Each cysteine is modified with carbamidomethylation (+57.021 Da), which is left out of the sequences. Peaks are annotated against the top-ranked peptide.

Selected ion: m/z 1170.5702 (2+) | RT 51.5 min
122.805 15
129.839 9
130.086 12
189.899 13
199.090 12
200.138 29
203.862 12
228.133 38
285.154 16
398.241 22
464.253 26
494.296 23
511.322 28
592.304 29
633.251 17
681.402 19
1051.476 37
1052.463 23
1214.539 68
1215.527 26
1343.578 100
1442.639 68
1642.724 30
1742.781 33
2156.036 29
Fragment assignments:
m/z 464.253: y4
m/z 592.304: y5 +Q
m/z 1051.476: y9
m/z 1214.539: y10 +Y
m/z 1343.578: y11 +E
m/z 1442.639: y12 +V
m/z 1742.781: y15 +TAQ
m/z 398.241: b4
m/z 511.322: b5 +L
m/z 130.086: y1-NH3
m/z 494.296: b5-NH3
m/z 681.402: b7-H2O
m/z 200.138: int(IN-CO)
m/z 228.133: int(IN)
Top candidate: GIINLSTAQVEYSEDQQAM(+15.99)VK
How sure: strong
Alternatives: none found
Formula: C99H162N26O37S | Calculated monoisotopic mass: 2339.1315 Da | Organism: Homo sapiens | Neutral mass: 2339.126 Da | Order not fixed by the main ion series: G1-N4, T7-Q9, S13-Q16, A18-K21

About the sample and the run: organism=Homo sapiens. For digestion, trypsin was used. The technique used to fragment the peptides was HCD.